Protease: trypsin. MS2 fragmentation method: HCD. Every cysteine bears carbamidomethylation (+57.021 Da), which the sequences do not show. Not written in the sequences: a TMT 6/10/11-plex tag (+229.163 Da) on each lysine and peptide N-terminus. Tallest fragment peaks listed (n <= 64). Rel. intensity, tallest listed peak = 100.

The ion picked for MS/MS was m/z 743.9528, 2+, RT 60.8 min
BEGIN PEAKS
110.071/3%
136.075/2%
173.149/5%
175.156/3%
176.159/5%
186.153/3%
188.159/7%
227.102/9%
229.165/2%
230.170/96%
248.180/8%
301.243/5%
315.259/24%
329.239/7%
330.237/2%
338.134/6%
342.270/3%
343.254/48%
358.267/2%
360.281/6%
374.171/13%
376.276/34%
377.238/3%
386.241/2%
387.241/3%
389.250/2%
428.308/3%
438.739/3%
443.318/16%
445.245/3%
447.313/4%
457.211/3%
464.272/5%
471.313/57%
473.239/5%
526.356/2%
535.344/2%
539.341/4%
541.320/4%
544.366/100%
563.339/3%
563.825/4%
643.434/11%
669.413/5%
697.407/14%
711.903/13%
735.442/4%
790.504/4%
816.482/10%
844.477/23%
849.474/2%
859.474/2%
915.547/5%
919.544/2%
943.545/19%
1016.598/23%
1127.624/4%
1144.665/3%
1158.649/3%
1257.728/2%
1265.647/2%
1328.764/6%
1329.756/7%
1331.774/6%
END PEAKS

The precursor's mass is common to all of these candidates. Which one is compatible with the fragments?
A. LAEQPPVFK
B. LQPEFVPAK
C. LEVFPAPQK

Answer: B, LQPEFVPAK. For the b and y ions, the match counts are 3 for A, 13 for B and 3 for C.

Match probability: 99%
Matched peaks: y1 376.276, y2 447.313, y3 544.366, y4 643.434, y5 790.504, y6 919.544, y7 1016.598, y8 1144.665, b1 343.254, b2 471.313, b4 697.407, b5 844.477, b6 943.545, y1-H2O 358.267, y3-H2O 526.356, y5-NH3²⁺ 387.241, y8-NH3 1127.624, y8-H2O²⁺ 563.825, a1 315.259, a2 443.318, a4 669.413, a5 816.482, a6 915.547, precursor-NH3²⁺ 735.442, int(PE) 227.102, int(PEF) 374.171, int(PEFV) 473.239, intact tag 230.170